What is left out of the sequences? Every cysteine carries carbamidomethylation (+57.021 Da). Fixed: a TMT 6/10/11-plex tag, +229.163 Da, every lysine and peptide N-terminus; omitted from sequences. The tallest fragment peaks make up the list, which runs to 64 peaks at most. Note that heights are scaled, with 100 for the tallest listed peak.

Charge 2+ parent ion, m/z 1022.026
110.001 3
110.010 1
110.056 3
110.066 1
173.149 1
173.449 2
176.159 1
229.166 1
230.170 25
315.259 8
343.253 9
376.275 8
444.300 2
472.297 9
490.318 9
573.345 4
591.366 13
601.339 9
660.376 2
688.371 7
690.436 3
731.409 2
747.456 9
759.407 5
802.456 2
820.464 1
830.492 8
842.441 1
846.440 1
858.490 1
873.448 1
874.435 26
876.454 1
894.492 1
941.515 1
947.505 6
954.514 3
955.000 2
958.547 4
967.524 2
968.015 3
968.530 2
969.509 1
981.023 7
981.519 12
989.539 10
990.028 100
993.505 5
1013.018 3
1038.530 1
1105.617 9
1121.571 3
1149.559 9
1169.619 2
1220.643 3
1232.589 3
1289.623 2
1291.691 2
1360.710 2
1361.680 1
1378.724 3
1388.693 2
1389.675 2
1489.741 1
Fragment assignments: 230.170 [tag ion]; 315.259 [a(1)]; 343.253 [b(1)]; 376.275 [y(1)]; 444.300 [a(2)]; 472.297 [b(2)]; 490.318 [y(2)]; 573.345 [a(3)]; 591.366 [y(3)]; 601.339 [b(3)]; 660.376 [a(4)]; 688.371 [b(4)]; 690.436 [y(4)]; 731.409 [a(5)]; 747.456 [y(5)]; 759.407 [b(5)]; 830.492 [y(6)-CH4SO]; 846.440 [a(6)]; 874.435 [b(6)]; 894.492 [y(6)]; 958.547 [y(7)-CH4SO]; 990.028 [prec-CH4SO(2+)]; 1013.018 [prec-H2O(2+)]; 1105.617 [y(8)-CH4SO]; 1121.571 [a(8)]; 1149.559 [b(8)]; 1169.619 [y(8)]; 1220.643 [y(9)-CH4SO]; 1289.623 [b(10)-CH4SO]; 1291.691 [y(10)-CH4SO]; 1378.724 [y(11)-CH4SO]; 1388.693 [b(11)-CH4SO]; 1489.741 [b(12)-CH4SO]
Leading candidate: IEESADFQM[+15.9949]GVTNK
Certainty: very strong
Monoisotopic mass: 2042.0396 Da
Explained intensity: 78%
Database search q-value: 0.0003
Measured neutral mass: 2042.037 Da

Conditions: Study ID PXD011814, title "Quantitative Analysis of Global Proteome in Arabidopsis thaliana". The sample was obtained from Arabidopsis thaliana. Quantitative proteomics of Arabidopsis thaliana seedlings comparing the gr1 mutant with wild type. Samples were TMT 6-plex labelled, pooled and fractionated by high pH reverse-phase HPLC, so each run is one fraction of the mixed sample. Recorded for this sample: material: seedling. Enzyme: trypsin. Precursors were fragmented using HCD; instrument: Q Exactive.